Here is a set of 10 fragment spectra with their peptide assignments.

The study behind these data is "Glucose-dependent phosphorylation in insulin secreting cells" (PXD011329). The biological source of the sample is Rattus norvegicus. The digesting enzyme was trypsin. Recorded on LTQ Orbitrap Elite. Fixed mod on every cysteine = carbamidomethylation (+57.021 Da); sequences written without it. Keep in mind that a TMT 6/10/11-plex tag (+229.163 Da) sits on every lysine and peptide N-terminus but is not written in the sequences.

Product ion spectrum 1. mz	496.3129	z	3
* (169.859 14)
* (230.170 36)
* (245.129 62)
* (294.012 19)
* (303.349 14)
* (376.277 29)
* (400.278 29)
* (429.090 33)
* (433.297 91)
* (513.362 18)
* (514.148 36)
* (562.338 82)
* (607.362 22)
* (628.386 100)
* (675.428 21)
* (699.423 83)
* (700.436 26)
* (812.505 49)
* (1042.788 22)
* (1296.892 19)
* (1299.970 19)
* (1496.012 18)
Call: AVLDALLEGK
Confidence: confident
Annotation:
* (169.859 14) ?
* (230.170 36) tag ion
* (245.129 62) ?
* (294.012 19) ?
* (303.349 14) ?
* (376.277 29) y1
* (400.278 29) b2
* (429.090 33) ?
* (433.297 91) y2
* (513.362 18) b3
* (514.148 36) ?
* (562.338 82) y3
* (607.362 22) ?
* (628.386 100) b4
* (675.428 21) y4
* (699.423 83) b5
* (700.436 26) ?
* (812.505 49) b6
* (1042.788 22) ?
* (1296.892 19) ?
* (1299.970 19) ?
* (1496.012 18) ?

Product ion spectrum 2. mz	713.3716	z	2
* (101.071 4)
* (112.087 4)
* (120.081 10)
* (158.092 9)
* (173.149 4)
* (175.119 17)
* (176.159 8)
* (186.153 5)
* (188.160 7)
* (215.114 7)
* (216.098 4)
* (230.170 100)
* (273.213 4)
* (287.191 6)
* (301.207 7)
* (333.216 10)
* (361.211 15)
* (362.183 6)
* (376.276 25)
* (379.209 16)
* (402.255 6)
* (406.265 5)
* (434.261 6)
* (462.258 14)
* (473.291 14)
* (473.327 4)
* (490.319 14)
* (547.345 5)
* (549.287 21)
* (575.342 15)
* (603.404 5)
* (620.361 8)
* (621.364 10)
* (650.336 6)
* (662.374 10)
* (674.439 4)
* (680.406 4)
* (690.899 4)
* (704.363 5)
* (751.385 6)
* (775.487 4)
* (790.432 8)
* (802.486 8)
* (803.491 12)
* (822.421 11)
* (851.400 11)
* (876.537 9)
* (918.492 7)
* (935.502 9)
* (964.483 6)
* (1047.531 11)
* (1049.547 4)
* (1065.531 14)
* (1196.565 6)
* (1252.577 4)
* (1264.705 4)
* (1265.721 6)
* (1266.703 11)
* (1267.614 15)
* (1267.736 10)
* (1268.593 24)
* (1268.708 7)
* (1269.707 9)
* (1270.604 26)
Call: MTISQQEFGR
Confidence: confident
Annotation:
* (101.071 4) Q immonium
* (112.087 4) R-NH3 immonium
* (120.081 10) F immonium
* (158.092 9) y1-NH3
* (173.149 4) ?
* (175.119 17) y1
* (176.159 8) ?
* (186.153 5) ?
* (188.160 7) ?
* (215.114 7) y2-NH3
* (216.098 4) ?
* (230.170 100) tag ion
* (273.213 4) ?
* (287.191 6) ?
* (301.207 7) ?
* (333.216 10) a1
* (361.211 15) b1
* (362.183 6) y3-NH3
* (376.276 25) ?
* (379.209 16) y3
* (402.255 6) ?
* (406.265 5) ?
* (434.261 6) a2
* (462.258 14) b2
* (473.291 14) ?
* (473.327 4) ?
* (490.319 14) ?
* (547.345 5) a3
* (549.287 21) ?
* (575.342 15) b3
* (603.404 5) ?
* (620.361 8) ?
* (621.364 10) ?
* (650.336 6) ?
* (662.374 10) b4
* (674.439 4) ?
* (680.406 4) ?
* (690.899 4) ?
* (704.363 5) p-H2O^2
* (751.385 6) ?
* (775.487 4) ?
* (790.432 8) b5
* (802.486 8) ?
* (803.491 12) ?
* (822.421 11) ?
* (851.400 11) y7
* (876.537 9) ?
* (918.492 7) b6
* (935.502 9) ?
* (964.483 6) y8
* (1047.531 11) b7
* (1049.547 4) ?
* (1065.531 14) y9
* (1196.565 6) ?
* (1252.577 4) ?
* (1264.705 4) ?
* (1265.721 6) ?
* (1266.703 11) ?
* (1267.614 15) ?
* (1267.736 10) ?
* (1268.593 24) ?
* (1268.708 7) ?
* (1269.707 9) ?
* (1270.604 26) ?

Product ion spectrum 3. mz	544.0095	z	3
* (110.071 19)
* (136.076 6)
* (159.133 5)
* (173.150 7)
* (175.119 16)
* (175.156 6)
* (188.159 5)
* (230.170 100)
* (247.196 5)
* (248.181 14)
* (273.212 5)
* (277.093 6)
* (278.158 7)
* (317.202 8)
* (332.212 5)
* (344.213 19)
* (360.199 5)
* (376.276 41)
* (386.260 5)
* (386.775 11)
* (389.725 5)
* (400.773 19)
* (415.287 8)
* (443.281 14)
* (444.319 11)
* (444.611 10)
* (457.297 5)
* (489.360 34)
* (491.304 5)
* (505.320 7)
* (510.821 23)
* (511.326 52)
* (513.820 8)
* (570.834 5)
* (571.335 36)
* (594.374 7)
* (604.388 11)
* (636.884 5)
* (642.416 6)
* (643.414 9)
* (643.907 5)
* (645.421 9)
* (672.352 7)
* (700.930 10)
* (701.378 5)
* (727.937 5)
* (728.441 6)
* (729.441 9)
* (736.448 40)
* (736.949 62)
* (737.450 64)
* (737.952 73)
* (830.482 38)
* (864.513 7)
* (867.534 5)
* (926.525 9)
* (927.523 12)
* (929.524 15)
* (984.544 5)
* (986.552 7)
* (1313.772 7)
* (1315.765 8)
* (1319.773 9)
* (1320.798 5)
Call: NVKPEDIK
Confidence: confident
Annotation:
* (110.071 19) ?
* (136.076 6) ?
* (159.133 5) ?
* (173.150 7) ?
* (175.119 16) ?
* (175.156 6) ?
* (188.159 5) ?
* (230.170 100) tag ion
* (247.196 5) ?
* (248.181 14) ?
* (273.212 5) ?
* (277.093 6) ?
* (278.158 7) ?
* (317.202 8) ?
* (332.212 5) ?
* (344.213 19) b1
* (360.199 5) ?
* (376.276 41) y1
* (386.260 5) ?
* (386.775 11) ?
* (389.725 5) ?
* (400.773 19) b3^2
* (415.287 8) a2
* (443.281 14) b2
* (444.319 11) ?
* (444.611 10) ?
* (457.297 5) ?
* (489.360 34) y2
* (491.304 5) ?
* (505.320 7) ?
* (510.821 23) ?
* (511.326 52) ?
* (513.820 8) b5^2
* (570.834 5) ?
* (571.335 36) b6^2
* (594.374 7) y6^2
* (604.388 11) y3
* (636.884 5) ?
* (642.416 6) ?
* (643.414 9) ?
* (643.907 5) y7^2
* (645.421 9) ?
* (672.352 7) ?
* (700.930 10) ?
* (701.378 5) ?
* (727.937 5) ?
* (728.441 6) ?
* (729.441 9) ?
* (736.448 40) ?
* (736.949 62) ?
* (737.450 64) ?
* (737.952 73) ?
* (830.482 38) y5
* (864.513 7) ?
* (867.534 5) ?
* (926.525 9) ?
* (927.523 12) ?
* (929.524 15) ?
* (984.544 5) ?
* (986.552 7) ?
* (1313.772 7) ?
* (1315.765 8) ?
* (1319.773 9) ?
* (1320.798 5) ?

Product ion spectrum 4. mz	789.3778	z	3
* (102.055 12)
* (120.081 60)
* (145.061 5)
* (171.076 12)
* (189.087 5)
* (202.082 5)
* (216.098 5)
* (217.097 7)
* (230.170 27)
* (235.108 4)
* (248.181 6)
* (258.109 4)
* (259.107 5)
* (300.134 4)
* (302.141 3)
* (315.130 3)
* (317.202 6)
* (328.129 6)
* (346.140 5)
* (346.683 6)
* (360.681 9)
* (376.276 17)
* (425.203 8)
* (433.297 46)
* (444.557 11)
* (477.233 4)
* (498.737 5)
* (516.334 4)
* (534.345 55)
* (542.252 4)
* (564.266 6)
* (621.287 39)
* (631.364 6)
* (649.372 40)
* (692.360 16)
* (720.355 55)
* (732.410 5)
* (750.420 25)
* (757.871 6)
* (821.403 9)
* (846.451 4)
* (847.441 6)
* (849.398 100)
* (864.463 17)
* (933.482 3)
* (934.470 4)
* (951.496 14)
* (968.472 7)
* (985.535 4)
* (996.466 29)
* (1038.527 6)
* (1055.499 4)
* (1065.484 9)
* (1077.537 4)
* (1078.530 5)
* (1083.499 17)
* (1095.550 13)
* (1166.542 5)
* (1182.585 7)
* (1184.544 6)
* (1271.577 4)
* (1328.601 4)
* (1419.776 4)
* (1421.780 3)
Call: SCSGVEFSTSGSSNTDTGK
Confidence: confident
Annotation:
* (102.055 12) E immonium
* (120.081 60) F immonium
* (145.061 5) int(SG)
* (171.076 12) int(ST-H2O)
* (189.087 5) int(ST)
* (202.082 5) int(SN)
* (216.098 5) int(NT)
* (217.097 7) int(FS-H2O)
* (230.170 27) tag ion
* (235.108 4) int(FS)
* (248.181 6) ?
* (258.109 4) ?
* (259.107 5) ?
* (300.134 4) ?
* (302.141 3) ?
* (315.130 3) ?
* (317.202 6) b1
* (328.129 6) ?
* (346.140 5) ?
* (346.683 6) ?
* (360.681 9) ?
* (376.276 17) y1
* (425.203 8) ?
* (433.297 46) y2
* (444.557 11) ?
* (477.233 4) b2
* (498.737 5) ?
* (516.334 4) y3-H2O
* (534.345 55) y3
* (542.252 4) ?
* (564.266 6) b3
* (621.287 39) b4
* (631.364 6) y4-H2O
* (649.372 40) y4
* (692.360 16) a5
* (720.355 55) b5
* (732.410 5) y5-H2O
* (750.420 25) y5
* (757.871 6) ?
* (821.403 9) a6
* (846.451 4) y6-H2O
* (847.441 6) y6-NH3
* (849.398 100) b6
* (864.463 17) y6
* (933.482 3) y7-H2O
* (934.470 4) y7-NH3
* (951.496 14) y7
* (968.472 7) a7
* (985.535 4) ?
* (996.466 29) b7
* (1038.527 6) y8
* (1055.499 4) a8
* (1065.484 9) b8-H2O
* (1077.537 4) y9-H2O
* (1078.530 5) y9-NH3
* (1083.499 17) b8
* (1095.550 13) y9
* (1166.542 5) b9-H2O
* (1182.585 7) y10
* (1184.544 6) b9
* (1271.577 4) b10
* (1328.601 4) b11
* (1419.776 4) ?
* (1421.780 3) ?

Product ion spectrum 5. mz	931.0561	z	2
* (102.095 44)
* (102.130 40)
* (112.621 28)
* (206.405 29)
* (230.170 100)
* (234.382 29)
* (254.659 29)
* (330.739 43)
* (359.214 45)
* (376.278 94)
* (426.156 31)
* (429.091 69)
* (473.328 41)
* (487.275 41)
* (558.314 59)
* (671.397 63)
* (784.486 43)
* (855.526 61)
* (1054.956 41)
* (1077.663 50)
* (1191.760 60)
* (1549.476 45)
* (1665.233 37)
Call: EQAILALTSTLDK
Confidence: confident
Annotation:
* (102.095 44) ?
* (102.130 40) ?
* (112.621 28) ?
* (206.405 29) ?
* (230.170 100) tag ion
* (234.382 29) ?
* (254.659 29) ?
* (330.739 43) ?
* (359.214 45) b1
* (376.278 94) y1
* (426.156 31) ?
* (429.091 69) ?
* (473.328 41) ?
* (487.275 41) b2
* (558.314 59) b3
* (671.397 63) b4
* (784.486 43) b5
* (855.526 61) b6
* (1054.956 41) ?
* (1077.663 50) y8
* (1191.760 60) ?
* (1549.476 45) ?
* (1665.233 37) ?

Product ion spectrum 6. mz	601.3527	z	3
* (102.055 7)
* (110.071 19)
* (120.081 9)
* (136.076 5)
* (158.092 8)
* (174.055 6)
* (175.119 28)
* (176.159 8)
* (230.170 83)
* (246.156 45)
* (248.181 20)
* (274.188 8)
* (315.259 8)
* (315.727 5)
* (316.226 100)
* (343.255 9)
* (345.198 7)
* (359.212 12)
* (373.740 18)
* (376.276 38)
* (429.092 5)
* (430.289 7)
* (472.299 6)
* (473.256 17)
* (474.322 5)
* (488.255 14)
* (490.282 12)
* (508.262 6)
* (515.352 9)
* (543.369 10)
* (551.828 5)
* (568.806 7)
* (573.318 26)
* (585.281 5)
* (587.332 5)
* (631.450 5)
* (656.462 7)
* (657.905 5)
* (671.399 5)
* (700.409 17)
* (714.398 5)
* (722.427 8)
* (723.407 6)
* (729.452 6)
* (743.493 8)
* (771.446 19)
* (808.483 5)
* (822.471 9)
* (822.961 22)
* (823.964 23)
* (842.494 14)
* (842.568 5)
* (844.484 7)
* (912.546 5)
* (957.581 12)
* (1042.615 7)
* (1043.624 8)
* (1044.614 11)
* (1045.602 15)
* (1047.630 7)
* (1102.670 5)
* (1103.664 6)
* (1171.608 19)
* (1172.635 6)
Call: EELVAAVDDVRK
Confidence: confident
Annotation:
* (102.055 7) E immonium
* (110.071 19) ?
* (120.081 9) ?
* (136.076 5) ?
* (158.092 8) ?
* (174.055 6) ?
* (175.119 28) ?
* (176.159 8) ?
* (230.170 83) tag ion
* (246.156 45) ?
* (248.181 20) ?
* (274.188 8) ?
* (315.259 8) ?
* (315.727 5) ?
* (316.226 100) y3^2
* (343.255 9) ?
* (345.198 7) ?
* (359.212 12) b1
* (373.740 18) y4^2
* (376.276 38) y1
* (429.092 5) ?
* (430.289 7) ?
* (472.299 6) ?
* (473.256 17) ?
* (474.322 5) ?
* (488.255 14) b2
* (490.282 12) ?
* (508.262 6) ?
* (515.352 9) y2-NH3
* (543.369 10) ?
* (551.828 5) y8^2
* (568.806 7) ?
* (573.318 26) ?
* (585.281 5) ?
* (587.332 5) ?
* (631.450 5) y3
* (656.462 7) ?
* (657.905 5) y10^2
* (671.399 5) ?
* (700.409 17) b4
* (714.398 5) ?
* (722.427 8) y11^2
* (723.407 6) ?
* (729.452 6) y4-NH3
* (743.493 8) ?
* (771.446 19) b5
* (808.483 5) ?
* (822.471 9) ?
* (822.961 22) ?
* (823.964 23) ?
* (842.494 14) b6
* (842.568 5) ?
* (844.484 7) y5-NH3
* (912.546 5) ?
* (957.581 12) ?
* (1042.615 7) ?
* (1043.624 8) ?
* (1044.614 11) ?
* (1045.602 15) ?
* (1047.630 7) ?
* (1102.670 5) ?
* (1103.664 6) ?
* (1171.608 19) b9
* (1172.635 6) ?

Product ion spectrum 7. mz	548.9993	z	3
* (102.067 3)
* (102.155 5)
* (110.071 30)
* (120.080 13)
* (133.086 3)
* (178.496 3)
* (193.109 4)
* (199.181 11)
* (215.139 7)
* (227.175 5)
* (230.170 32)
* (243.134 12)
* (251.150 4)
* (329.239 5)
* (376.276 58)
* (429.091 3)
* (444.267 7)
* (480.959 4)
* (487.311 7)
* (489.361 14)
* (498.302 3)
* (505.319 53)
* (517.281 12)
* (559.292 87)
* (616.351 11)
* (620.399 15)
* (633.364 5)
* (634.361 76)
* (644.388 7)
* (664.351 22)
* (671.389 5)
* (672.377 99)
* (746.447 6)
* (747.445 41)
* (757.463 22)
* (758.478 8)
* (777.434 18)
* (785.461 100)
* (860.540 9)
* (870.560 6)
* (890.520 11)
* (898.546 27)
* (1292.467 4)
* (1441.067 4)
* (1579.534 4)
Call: VDDLLIIEEK
Confidence: confident
Annotation:
* (102.067 3) ?
* (102.155 5) ?
* (110.071 30) ?
* (120.080 13) ?
* (133.086 3) ?
* (178.496 3) ?
* (193.109 4) ?
* (199.181 11) int(LL-CO)
* (215.139 7) int(IE-CO)
* (227.175 5) int(LL)
* (230.170 32) tag ion
* (243.134 12) int(IE)
* (251.150 4) ?
* (329.239 5) b1
* (376.276 58) y1
* (429.091 3) ?
* (444.267 7) b2
* (480.959 4) ?
* (487.311 7) y6^2
* (489.361 14) ?
* (498.302 3) ?
* (505.319 53) y2
* (517.281 12) ?
* (559.292 87) b3
* (616.351 11) y3-H2O
* (620.399 15) ?
* (633.364 5) ?
* (634.361 76) y3
* (644.388 7) ?
* (664.351 22) ?
* (671.389 5) ?
* (672.377 99) b4
* (746.447 6) ?
* (747.445 41) y4
* (757.463 22) a5
* (758.478 8) ?
* (777.434 18) ?
* (785.461 100) b5
* (860.540 9) ?
* (870.560 6) ?
* (890.520 11) ?
* (898.546 27) b6
* (1292.467 4) ?
* (1441.067 4) ?
* (1579.534 4) ?

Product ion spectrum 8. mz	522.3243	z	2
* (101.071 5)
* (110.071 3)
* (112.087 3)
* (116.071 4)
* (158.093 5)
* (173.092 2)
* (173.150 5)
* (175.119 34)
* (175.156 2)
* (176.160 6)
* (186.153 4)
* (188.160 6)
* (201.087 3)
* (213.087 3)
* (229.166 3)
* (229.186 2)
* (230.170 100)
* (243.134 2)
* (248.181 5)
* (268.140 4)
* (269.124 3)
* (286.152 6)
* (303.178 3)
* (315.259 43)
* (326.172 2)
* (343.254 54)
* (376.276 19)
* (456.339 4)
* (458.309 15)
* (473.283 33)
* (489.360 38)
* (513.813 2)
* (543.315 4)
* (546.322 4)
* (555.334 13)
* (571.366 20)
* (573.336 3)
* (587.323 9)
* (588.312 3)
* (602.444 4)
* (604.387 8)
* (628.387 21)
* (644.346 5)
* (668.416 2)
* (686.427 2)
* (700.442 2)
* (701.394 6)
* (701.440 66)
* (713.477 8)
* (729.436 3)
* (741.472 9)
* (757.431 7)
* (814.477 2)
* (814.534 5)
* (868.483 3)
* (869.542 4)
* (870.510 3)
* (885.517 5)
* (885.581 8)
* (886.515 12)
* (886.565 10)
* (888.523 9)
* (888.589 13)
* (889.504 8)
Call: LLDGLQR
Confidence: confident
Annotation:
* (101.071 5) Q immonium
* (110.071 3) ?
* (112.087 3) R-NH3 immonium
* (116.071 4) ?
* (158.093 5) y1-NH3
* (173.092 2) ?
* (173.150 5) ?
* (175.119 34) y1
* (175.156 2) ?
* (176.160 6) ?
* (186.153 4) ?
* (188.160 6) ?
* (201.087 3) ?
* (213.087 3) ?
* (229.166 3) ?
* (229.186 2) ?
* (230.170 100) tag ion
* (243.134 2) ?
* (248.181 5) ?
* (268.140 4) ?
* (269.124 3) ?
* (286.152 6) y2-NH3
* (303.178 3) y2
* (315.259 43) a1
* (326.172 2) ?
* (343.254 54) b1
* (376.276 19) ?
* (456.339 4) b2
* (458.309 15) ?
* (473.283 33) y4
* (489.360 38) ?
* (513.813 2) p-NH3^2
* (543.315 4) ?
* (546.322 4) ?
* (555.334 13) ?
* (571.366 20) b3
* (573.336 3) ?
* (587.323 9) ?
* (588.312 3) y5
* (602.444 4) ?
* (604.387 8) ?
* (628.387 21) b4
* (644.346 5) ?
* (668.416 2) ?
* (686.427 2) ?
* (700.442 2) ?
* (701.394 6) y6
* (701.440 66) ?
* (713.477 8) a5
* (729.436 3) ?
* (741.472 9) b5
* (757.431 7) ?
* (814.477 2) ?
* (814.534 5) ?
* (868.483 3) ?
* (869.542 4) ?
* (870.510 3) ?
* (885.517 5) ?
* (885.581 8) ?
* (886.515 12) ?
* (886.565 10) ?
* (888.523 9) ?
* (888.589 13) ?
* (889.504 8) ?

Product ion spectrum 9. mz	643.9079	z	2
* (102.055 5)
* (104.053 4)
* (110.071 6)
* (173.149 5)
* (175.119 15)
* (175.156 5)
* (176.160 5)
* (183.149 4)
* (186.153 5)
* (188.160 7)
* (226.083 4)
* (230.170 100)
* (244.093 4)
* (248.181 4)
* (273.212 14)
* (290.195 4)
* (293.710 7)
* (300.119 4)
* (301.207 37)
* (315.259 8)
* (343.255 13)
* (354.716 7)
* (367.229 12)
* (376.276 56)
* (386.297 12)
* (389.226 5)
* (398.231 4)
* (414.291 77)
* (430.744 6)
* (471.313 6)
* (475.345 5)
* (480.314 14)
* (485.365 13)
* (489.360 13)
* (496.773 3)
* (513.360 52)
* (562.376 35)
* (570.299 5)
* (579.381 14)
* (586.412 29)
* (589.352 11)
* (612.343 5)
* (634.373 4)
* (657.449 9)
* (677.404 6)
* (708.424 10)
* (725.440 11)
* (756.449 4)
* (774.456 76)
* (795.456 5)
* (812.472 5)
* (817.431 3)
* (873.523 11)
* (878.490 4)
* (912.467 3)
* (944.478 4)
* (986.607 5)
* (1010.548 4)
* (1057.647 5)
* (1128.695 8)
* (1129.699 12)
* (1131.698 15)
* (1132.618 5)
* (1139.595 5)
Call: ALVPDSVK
Confidence: confident
Annotation:
* (102.055 5) ?
* (104.053 4) ?
* (110.071 6) ?
* (173.149 5) ?
* (175.119 15) ?
* (175.156 5) ?
* (176.160 5) ?
* (183.149 4) ?
* (186.153 5) ?
* (188.160 7) ?
* (226.083 4) ?
* (230.170 100) tag ion
* (244.093 4) ?
* (248.181 4) ?
* (273.212 14) a1
* (290.195 4) ?
* (293.710 7) ?
* (300.119 4) int(PDS)
* (301.207 37) b1
* (315.259 8) ?
* (343.255 13) ?
* (354.716 7) ?
* (367.229 12) ?
* (376.276 56) y1
* (386.297 12) a2
* (389.226 5) ?
* (398.231 4) ?
* (414.291 77) b2
* (430.744 6) ?
* (471.313 6) ?
* (475.345 5) y2
* (480.314 14) ?
* (485.365 13) a3
* (489.360 13) ?
* (496.773 3) ?
* (513.360 52) b3
* (562.376 35) y3
* (570.299 5) ?
* (579.381 14) ?
* (586.412 29) ?
* (589.352 11) ?
* (612.343 5) ?
* (634.373 4) ?
* (657.449 9) ?
* (677.404 6) y4
* (708.424 10) ?
* (725.440 11) b5
* (756.449 4) y5-H2O
* (774.456 76) y5
* (795.456 5) ?
* (812.472 5) b6
* (817.431 3) ?
* (873.523 11) y6
* (878.490 4) ?
* (912.467 3) ?
* (944.478 4) ?
* (986.607 5) y7
* (1010.548 4) ?
* (1057.647 5) ?
* (1128.695 8) ?
* (1129.699 12) ?
* (1131.698 15) ?
* (1132.618 5) ?
* (1139.595 5) ?

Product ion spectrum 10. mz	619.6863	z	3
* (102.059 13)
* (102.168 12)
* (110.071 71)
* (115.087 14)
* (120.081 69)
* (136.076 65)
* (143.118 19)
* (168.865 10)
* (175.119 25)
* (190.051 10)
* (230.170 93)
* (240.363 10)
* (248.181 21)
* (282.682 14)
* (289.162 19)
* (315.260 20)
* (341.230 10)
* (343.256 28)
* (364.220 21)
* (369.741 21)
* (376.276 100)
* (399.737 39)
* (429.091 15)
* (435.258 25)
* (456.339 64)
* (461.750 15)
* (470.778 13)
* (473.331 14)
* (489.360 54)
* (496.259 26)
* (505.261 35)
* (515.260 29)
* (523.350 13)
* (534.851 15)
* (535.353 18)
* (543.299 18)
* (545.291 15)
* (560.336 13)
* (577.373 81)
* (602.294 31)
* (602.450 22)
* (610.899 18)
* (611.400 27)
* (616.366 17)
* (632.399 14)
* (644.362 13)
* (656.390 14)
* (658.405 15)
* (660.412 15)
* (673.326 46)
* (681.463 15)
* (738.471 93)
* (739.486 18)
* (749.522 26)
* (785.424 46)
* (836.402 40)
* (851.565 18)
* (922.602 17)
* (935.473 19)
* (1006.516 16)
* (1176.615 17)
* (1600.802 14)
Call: LLPQGLAVYASPENR
Confidence: confident
Annotation:
* (102.059 13) ?
* (102.168 12) ?
* (110.071 71) ?
* (115.087 14) ?
* (120.081 69) ?
* (136.076 65) Y immonium
* (143.118 19) ?
* (168.865 10) ?
* (175.119 25) y1
* (190.051 10) ?
* (230.170 93) tag ion
* (240.363 10) ?
* (248.181 21) ?
* (282.682 14) ?
* (289.162 19) y2
* (315.260 20) a1
* (341.230 10) ?
* (343.256 28) b1
* (364.220 21) ?
* (369.741 21) ?
* (376.276 100) ?
* (399.737 39) ?
* (429.091 15) ?
* (435.258 25) ?
* (456.339 64) b2
* (461.750 15) ?
* (470.778 13) ?
* (473.331 14) ?
* (489.360 54) ?
* (496.259 26) ?
* (505.261 35) ?
* (515.260 29) y4
* (523.350 13) ?
* (534.851 15) ?
* (535.353 18) ?
* (543.299 18) ?
* (545.291 15) ?
* (560.336 13) ?
* (577.373 81) ?
* (602.294 31) y5
* (602.450 22) ?
* (610.899 18) ?
* (611.400 27) ?
* (616.366 17) ?
* (632.399 14) ?
* (644.362 13) ?
* (656.390 14) ?
* (658.405 15) ?
* (660.412 15) ?
* (673.326 46) y6
* (681.463 15) b4
* (738.471 93) b5
* (739.486 18) ?
* (749.522 26) ?
* (785.424 46) ?
* (836.402 40) y7
* (851.565 18) b6
* (922.602 17) b7
* (935.473 19) y8
* (1006.516 16) y9
* (1176.615 17) y11
* (1600.802 14) ?